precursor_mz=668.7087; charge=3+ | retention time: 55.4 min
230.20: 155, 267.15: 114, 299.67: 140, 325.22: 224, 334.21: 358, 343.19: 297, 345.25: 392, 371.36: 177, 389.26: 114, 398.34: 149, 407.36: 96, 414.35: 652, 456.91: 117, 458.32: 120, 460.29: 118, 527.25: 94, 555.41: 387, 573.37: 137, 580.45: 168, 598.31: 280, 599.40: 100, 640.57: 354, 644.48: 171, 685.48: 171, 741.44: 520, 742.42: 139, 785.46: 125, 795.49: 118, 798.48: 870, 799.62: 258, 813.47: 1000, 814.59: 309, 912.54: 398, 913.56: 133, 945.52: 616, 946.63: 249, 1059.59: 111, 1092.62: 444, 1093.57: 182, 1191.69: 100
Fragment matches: {"299.67": "b4(2+)", "343.19": "b1", "345.25": "y3", "371.36": "y7(2+)", "407.36": "b6(2+)", "414.35": "b2", "456.91": "b7(2+)", "460.29": "y4", "573.37": "y5", "580.45": "b4-H2O", "598.31": "b4", "599.40": "b4 13C", "644.48": "y6", "685.48": "b5", "741.44": "y7", "742.42": "y7 13C", "785.46": "a6", "795.49": "b6-H2O", "798.48": "y8", "799.62": "y8 13C", "813.47": "b6", "814.59": "b6 13C", "912.54": "b7", "913.56": "b7 13C", "945.52": "y9", "946.63": "y9 13C", "1059.59": "b8", "1092.62": "y10", "1093.57": "y10 13C", "1191.69": "y11"}
Interpretation: [TMT6plex]-LAPSSQVFFGPALDAVR
Estimated confidence: very strong, 99%
Competing matches: n/a
Mods: a TMT 6/10/11-plex tag on the N-terminus | Elemental formula: C90[13C]4H147N22[15N]O25 | Theoretical neutral mass: 2003.1043 Da | Intensity explained: 81% | Backbone bonds with an ion: 13 of 16 | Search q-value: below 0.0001 | From protein: Endothelial cell-selective adhesion molecule (Esam, Q925F2) | Location: 193-209 | Taxon: Mus musculus | Precursor neutral mass: 2003.104 Da | Residues whose order the peaks leave open: P3-S4, A15-R17

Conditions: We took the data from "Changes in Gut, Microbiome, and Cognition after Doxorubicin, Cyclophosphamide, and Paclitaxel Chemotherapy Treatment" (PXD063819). The analysed material came from Mus musculus. The peptides result from digestion with trypsin. The mass spectrometer used for acquisition was Orbitrap Eclipse. The fragment scans are low resolution (about ±0.5 m/z).